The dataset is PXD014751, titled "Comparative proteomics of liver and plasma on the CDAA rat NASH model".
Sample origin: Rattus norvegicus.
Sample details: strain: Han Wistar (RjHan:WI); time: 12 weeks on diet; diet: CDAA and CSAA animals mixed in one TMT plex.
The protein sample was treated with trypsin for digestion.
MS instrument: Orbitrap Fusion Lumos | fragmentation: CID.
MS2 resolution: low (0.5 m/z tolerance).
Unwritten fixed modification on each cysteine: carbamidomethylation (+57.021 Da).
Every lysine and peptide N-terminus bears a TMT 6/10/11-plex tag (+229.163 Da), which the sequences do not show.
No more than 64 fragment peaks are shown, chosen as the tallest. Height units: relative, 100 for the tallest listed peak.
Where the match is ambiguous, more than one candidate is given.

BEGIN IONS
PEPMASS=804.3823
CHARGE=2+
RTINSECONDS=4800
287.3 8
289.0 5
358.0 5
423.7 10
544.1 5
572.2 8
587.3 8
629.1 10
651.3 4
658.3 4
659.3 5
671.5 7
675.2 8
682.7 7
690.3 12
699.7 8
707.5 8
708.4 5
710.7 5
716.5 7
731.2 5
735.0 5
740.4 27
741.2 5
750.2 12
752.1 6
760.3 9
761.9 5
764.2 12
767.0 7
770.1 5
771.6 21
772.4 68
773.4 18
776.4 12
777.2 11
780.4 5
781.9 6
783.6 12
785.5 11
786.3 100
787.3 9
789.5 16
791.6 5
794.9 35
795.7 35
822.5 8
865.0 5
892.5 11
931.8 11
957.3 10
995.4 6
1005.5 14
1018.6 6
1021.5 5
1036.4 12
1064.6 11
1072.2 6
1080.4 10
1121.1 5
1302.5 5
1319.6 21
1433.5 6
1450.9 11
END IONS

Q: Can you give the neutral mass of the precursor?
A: 1606.750 Da [(m/z − 1.00728) × 2].

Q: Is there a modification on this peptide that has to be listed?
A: Modifications to report: none.

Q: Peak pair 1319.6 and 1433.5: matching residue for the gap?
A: Between the peaks lies a gap of 113.9, matching asparagine (N), for which the residue mass is 114.0.

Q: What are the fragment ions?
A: 289.0 (y2); 572.2 (y5); 629.1 (y6); 1064.6 (y11); 287.3 (b1); 892.5 (b7); 1036.4 (b9); 1319.6 (b12); 1433.5 (b13); 671.5 (b5-NH3); 1018.6 (b9-H2O); 1302.5 (b12-NH3); 795.7 (prec-H2O^2)

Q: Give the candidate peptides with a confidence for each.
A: GQESGGFSGPGENR, very high

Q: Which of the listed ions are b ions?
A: b1, b7, b9, b12 and b13.

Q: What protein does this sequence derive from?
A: EWS RNA-binding protein 1 (Ewsr1, A0A140UHY3), residues 285 to 298.

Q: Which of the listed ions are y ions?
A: y2, y5, y6 and y11.

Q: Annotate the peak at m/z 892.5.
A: m/z 892.5 is identified as b7, representing the first 7 residues (GQESGGF), charge 1+.